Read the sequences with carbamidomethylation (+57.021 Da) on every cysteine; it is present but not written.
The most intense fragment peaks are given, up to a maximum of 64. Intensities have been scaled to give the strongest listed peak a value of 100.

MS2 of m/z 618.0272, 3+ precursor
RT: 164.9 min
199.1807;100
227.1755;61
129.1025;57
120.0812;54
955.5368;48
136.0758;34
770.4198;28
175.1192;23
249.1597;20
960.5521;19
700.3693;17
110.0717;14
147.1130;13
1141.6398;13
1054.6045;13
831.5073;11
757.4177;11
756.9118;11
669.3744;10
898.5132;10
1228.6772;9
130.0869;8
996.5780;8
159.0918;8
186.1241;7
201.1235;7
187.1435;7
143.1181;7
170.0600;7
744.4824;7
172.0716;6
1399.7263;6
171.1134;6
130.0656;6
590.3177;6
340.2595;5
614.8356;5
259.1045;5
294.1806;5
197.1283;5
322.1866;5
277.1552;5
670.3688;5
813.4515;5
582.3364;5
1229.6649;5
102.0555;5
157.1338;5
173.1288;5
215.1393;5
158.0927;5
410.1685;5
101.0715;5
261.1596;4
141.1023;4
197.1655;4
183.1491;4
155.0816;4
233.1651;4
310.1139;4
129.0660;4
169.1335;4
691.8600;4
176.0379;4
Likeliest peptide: LLIIGNSSVGKTSFLFR
Confidence: low, 50%
Runners-up: ILIIGNSSVGKTSFLFR [very low, 25%]; LLLIGNSSVGKTSFLFR [very low, 25%]
Leucine and isoleucine cannot be told apart here.
Measured neutral mass: 1851.060 Da
Peak labels (top candidate): imm. F (120.0812) | int IG-CO (143.1181) | y1-NH3 (158.0927) | int IG (171.1134) | int GN (172.0716) | y1 (175.1192) | int GK (186.1241) | a2 (199.1807) | b2 (227.1755) | int FL-CO (233.1651) | int GNS (259.1045) | int FL (261.1596) | y2 (322.1866) | b3 (340.2595) | y4 (582.3364) | y11^2 (614.8356) | y5 (669.3744) | y13-NH3^2 (691.8600) | y13^2 (700.3693) | y14^2 (756.9118) | y14^2 iso1 (757.4177) | y6 (770.4198) | y15^2 (813.4515) | y7 (898.5132) | y8 (955.5368) | y9 (1054.6045) | y10 (1141.6398) | y11 (1228.6772) | y13 (1399.7263)

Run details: In terms of species, the sample is from Homo sapiens. The sample: material: primary fibroblasts; treatment: untreated control; extract: cytoplasmic fraction; method: LC-MS/MS data-dependent, Q Exactive, label-free. Proteolysis was carried out with trypsin. Spectra were acquired by HCD fragmentation.